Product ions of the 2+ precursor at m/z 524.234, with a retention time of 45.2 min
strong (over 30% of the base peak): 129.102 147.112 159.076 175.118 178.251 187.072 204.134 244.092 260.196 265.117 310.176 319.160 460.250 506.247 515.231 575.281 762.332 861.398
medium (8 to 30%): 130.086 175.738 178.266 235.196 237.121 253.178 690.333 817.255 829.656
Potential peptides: {"ADGNEELDGK": 0.99}
Molecular formula: C41H66N12O20; Calculated monoisotopic mass: 1046.4516 Da; Bond coverage: 6 of 9; Neutral mass: 1046.453 Da
Annotation:
  129.102 y1-H2O
  130.086 y1-NH3
  147.112 y1
  159.076 a2
  187.072 b2
  204.134 y2
  244.092 b3
  319.160 y3
  515.231 p-H2O++
  690.333 y6
  861.398 y8

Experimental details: Conditions of this sample: organism: Saccharomyces cerevisiae. Proteins were subjected to digestion with trypsin. The technique used to fragment the peptides was HCD.